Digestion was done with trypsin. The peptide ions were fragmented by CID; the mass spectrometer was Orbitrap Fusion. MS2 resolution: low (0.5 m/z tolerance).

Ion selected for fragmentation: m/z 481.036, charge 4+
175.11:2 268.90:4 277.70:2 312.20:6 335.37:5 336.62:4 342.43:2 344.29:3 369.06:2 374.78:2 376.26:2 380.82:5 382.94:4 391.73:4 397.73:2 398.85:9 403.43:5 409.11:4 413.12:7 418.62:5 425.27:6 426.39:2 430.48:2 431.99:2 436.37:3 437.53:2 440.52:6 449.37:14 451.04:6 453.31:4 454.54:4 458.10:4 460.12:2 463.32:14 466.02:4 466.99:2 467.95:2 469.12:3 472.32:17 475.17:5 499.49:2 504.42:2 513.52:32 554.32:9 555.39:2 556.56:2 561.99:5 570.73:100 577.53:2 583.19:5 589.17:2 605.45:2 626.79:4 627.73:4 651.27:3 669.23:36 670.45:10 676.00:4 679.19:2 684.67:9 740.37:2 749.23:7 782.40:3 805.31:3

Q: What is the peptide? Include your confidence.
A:
#1 (tmt)-RVVVITQNIDELHR, very high, 99%

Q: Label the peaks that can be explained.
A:
y1 175.11
y2 312.20
b5++ 398.85
y3 425.27
y3 13C 426.39
b7++ 513.52
y4 554.32
y4 13C 555.39
b8++ 570.73
y5 or y11++ 669.23
b10++ 684.67
y6 782.40

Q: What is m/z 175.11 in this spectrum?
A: Ion: y1. m/z: 175.11. Corresponds to the last residue (R), charge 1+.

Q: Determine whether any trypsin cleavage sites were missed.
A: Yes, 1: after R1.

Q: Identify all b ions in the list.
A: b5, b7, b8 and b10.

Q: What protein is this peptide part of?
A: NAD-dependent protein deacylase sirtuin-5, mitochondrial (SIRT5, Q9NXA8), residues 134 to 147.